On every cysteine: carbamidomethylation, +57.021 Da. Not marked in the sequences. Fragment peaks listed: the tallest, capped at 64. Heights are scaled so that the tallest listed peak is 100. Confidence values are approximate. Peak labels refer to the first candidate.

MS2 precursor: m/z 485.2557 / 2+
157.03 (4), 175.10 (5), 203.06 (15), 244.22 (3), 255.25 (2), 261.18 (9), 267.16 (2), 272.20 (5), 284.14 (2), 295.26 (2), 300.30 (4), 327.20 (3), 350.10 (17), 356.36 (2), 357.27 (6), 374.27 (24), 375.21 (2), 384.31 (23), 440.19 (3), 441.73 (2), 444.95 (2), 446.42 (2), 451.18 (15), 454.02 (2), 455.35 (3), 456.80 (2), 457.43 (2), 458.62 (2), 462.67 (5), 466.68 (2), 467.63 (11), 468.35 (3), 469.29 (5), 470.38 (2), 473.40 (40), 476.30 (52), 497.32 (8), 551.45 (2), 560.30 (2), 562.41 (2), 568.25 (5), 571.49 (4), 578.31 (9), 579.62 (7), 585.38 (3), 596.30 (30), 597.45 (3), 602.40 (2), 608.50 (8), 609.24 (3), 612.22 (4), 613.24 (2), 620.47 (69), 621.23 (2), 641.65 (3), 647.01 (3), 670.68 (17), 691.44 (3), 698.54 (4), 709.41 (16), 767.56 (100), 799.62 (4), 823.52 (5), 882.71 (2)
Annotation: 175.10 a2; 203.06 b2; 244.22 y2-NH3; 261.18 y2; 350.10 b3; 356.36 y3-H2O; 357.27 y3-NH3; 374.27 y3; 375.21 y3 isotope; 384.31 y6++; 455.35 y4-H2O; 469.29 a4; 473.40 y4; 476.30 precursor-H2O++; 497.32 b4; 578.31 b5-H2O; 596.30 b5; 597.45 b5 isotope; 602.40 y5-H2O; 620.47 y5; 691.44 b6-H2O; 709.41 b6; 767.56 y6; 823.52 b7
Possible peptides:
1. SDFFVINK (confidence 99%)
PTMs: none
Elemental formula: C46H68N10O13
Calculated monoisotopic mass: 968.4967 Da
Intensity explained: 74%
Backbone bonds with an ion: 6 of 7
Protein's organism: Staphylococcus aureus
Measured neutral mass: 968.497 Da
Stretches of unproven order: S1-D2

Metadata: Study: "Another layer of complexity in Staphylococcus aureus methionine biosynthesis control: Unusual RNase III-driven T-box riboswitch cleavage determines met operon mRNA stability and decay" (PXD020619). organism=Staphylococcus aureus subsp. aureus str. Newman. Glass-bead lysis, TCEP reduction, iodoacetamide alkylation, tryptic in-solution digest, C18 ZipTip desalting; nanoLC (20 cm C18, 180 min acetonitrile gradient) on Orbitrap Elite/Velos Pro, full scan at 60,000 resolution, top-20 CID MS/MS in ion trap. Proteins were digested with trypsin. How were the ions fragmented? By CID. Fragment m/z values are accurate only to about 0.5.